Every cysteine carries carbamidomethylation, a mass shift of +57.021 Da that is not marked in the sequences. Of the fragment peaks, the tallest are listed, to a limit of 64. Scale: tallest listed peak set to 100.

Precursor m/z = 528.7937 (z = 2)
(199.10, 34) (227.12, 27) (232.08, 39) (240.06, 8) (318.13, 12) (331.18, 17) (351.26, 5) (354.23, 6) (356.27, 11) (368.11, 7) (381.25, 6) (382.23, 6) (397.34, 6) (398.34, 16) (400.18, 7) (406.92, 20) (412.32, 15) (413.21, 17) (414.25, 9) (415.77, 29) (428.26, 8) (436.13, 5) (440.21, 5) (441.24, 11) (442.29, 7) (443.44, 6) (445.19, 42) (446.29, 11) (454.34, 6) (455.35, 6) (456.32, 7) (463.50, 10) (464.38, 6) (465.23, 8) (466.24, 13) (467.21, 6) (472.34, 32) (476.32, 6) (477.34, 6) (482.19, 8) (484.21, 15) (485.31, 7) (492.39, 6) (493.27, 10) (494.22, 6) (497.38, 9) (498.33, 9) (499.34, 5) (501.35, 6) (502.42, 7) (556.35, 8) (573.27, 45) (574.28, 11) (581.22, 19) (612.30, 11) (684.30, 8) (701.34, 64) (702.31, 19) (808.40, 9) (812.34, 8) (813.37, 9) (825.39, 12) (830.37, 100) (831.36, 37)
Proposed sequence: LLEQQNVGR
Assignment confidence: 99%
Not ruled out: n/a
Modified residues: none
Calculated monoisotopic mass: 1055.5724 Da
Error: +0.5 ppm
Matched intensity: 64%
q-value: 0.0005
Order not shown by the fragments: G8-R9
Assigned peaks:
199.10  a2
227.12  b2
232.08  y2
331.18  y3
351.26  y6 2+
356.27  b3
415.77  y7 2+
445.19  y4
446.29  y4 isotope
466.24  b4-H2O
472.34  y8 2+
484.21  b4
573.27  y5
574.28  y5 isotope
612.30  b5
684.30  y6-NH3
701.34  y6
702.31  y6 isotope
808.40  b7-NH3
812.34  y7-H2O
813.37  y7-NH3
825.39  b7
830.37  y7
831.36  y7 isotope

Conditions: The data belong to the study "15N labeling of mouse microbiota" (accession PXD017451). Conditions of this sample: organism: Mus musculus gut microbiota; material: stool; treatment: 15N-labelled diet; mixture: labelled sample plus unlabelled day 0 reference. The digestion used trypsin. The fragmentation method was CID, and the measurements were made on LTQ Orbitrap Elite. Low-resolution MS/MS; allow 0.5 m/z on fragment masses.